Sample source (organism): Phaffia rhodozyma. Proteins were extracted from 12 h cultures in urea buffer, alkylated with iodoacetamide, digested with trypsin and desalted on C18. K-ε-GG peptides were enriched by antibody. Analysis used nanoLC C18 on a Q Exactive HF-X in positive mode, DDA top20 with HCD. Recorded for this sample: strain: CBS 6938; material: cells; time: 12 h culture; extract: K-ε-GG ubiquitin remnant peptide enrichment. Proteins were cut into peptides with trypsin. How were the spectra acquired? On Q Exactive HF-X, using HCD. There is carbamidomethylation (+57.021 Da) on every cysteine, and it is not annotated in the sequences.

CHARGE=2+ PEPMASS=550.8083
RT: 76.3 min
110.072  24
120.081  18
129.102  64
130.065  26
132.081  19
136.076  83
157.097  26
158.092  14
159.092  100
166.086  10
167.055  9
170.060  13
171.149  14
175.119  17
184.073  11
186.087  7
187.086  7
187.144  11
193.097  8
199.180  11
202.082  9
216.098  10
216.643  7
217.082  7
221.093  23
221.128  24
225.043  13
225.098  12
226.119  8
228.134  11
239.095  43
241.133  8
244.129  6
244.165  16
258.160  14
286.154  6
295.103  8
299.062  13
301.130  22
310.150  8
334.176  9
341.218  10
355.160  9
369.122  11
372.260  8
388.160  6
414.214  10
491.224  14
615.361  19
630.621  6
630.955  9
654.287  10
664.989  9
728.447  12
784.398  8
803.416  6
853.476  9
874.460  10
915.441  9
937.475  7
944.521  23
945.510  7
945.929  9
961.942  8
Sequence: (+43.01)-ISELGWKPK (prob. 0.85)
Elemental formula: C51H81N13O14
Calculated monoisotopic mass: 1099.6026 Da
Precursor mass error: -0.5 ppm
Cleavages seen: 6 of 8
Protein match: GMP synthase [glutamine-hydrolyzing] (A0A0F7SW37)
Taxon: Phaffia rhodozyma
Precursor neutral mass: 1099.602 Da
Residues the ladder does not order: G5-W6, P8-K9
Interpreted peaks: 244.165 y2 +PK, 372.260 y3 +K, 615.361 y5 +GW, 728.447 y6 +L, 944.521 y8 +SE, 157.097 b1 +(+43.01)-I, 244.129 b2 +S, 226.119 b2-H2O, 355.160 b3-H2O, 937.475 b8-NH3, 129.102 a1, 159.092 imm(W)